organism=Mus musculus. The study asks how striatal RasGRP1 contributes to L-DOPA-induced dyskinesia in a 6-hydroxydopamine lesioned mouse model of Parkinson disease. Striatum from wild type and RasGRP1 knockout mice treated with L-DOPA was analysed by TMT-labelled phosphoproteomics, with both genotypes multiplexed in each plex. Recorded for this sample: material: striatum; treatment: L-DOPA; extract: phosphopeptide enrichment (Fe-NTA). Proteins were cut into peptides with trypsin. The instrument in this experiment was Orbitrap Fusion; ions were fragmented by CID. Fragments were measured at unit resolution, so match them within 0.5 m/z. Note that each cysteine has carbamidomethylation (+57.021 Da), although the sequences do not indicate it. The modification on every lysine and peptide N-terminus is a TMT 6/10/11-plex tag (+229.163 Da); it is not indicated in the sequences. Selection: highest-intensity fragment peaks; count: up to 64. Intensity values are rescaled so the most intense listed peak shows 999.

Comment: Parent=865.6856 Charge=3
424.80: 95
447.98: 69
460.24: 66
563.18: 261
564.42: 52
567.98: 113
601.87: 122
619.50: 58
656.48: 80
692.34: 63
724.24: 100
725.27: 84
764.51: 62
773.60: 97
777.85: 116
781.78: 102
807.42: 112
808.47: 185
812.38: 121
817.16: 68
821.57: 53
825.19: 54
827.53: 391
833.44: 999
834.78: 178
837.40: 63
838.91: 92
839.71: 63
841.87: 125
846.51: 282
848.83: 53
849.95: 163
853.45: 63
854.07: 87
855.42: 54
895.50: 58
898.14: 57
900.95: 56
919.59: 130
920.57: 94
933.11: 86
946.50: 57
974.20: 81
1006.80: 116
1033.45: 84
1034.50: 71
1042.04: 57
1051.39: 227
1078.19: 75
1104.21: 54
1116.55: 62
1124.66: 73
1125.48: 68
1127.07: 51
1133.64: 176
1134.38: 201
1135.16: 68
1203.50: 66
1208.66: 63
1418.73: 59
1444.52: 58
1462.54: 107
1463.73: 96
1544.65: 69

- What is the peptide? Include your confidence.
  FLESAAADVS(+79.97)DEDEDEDTDGR (prob. 0.99)

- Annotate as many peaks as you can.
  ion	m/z
y5	563.18
y6 +E	692.34
y7 +D	807.42
y9 +DE	1051.39
y12 +S(+79.97)DE	1462.54
y14^2 +DV	838.91
b3 +FLE	619.50
b6^2 +SAA	424.80
b7 +A	919.59
b9 +DV	1133.64
y9-H2O	1033.45
y12-H2O	1444.52
y16-H2O^2	900.95
b10-H3PO4^2	601.87
b12-H3PO4^2	724.24
b13-H2O^2	821.57
precursor-H3PO4^3	833.44
b7 M+1	920.57
y9-H2O M+1	1034.50
y12 M+1	1463.73

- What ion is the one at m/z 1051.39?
  m/z 1051.39 = y9; the last 9 residues (DEDEDTDGR), charge 1+.

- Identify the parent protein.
  Striatin (Strn, O55106), residues 236 to 256.

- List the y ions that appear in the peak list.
  y5, y6, y7, y9, y12 and y14.

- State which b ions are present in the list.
  b3, b6, b7 and b9.